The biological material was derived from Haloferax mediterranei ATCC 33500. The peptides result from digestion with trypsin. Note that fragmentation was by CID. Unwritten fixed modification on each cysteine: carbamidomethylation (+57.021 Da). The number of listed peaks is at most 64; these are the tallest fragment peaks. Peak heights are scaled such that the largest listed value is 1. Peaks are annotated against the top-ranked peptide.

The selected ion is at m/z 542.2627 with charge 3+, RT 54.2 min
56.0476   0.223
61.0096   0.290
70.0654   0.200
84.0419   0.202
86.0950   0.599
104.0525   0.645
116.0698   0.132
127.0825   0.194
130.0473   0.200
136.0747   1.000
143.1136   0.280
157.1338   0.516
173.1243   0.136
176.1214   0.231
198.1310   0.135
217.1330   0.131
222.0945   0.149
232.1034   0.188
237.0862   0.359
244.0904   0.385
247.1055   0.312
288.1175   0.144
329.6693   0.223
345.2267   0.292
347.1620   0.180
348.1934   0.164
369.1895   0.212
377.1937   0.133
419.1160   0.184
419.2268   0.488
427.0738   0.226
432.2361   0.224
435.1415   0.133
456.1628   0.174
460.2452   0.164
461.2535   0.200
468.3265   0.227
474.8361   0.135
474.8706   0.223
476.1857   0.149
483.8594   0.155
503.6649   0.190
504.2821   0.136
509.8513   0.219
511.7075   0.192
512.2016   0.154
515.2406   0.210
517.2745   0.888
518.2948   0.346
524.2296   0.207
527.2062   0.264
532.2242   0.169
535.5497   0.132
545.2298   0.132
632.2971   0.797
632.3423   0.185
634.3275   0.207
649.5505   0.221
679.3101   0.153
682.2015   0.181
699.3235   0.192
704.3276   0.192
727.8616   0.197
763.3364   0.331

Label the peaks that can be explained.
{"y(3)": 345.2267, "y(4)": 460.2452, "y(5)": 517.2745, "y(6)": 632.2971, "y(7)": 763.3364, "b(3)": 348.1934, "b(4)": 419.2268, "b(5)": 518.2948, "y(11)-H2O²⁺": 545.2298, "a(2)": 157.1338, "int GGE": 244.0904, "L/I immonium": 86.0950, "M immonium": 104.0525, "Y immonium": 136.0747}

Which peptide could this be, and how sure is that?
1. ALYAVTGGEMDGDAVR	very strong

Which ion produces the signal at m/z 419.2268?
The m/z 419.2268 peak is b(4), meaning the first 4 residues (ALYA), charge 1+.

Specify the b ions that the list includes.
b3, b4 and b5.

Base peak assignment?
m/z 136.0747 = Y immonium; the immonium ion of tyrosine.

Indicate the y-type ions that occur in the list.
y3, y4, y5, y6 and y7.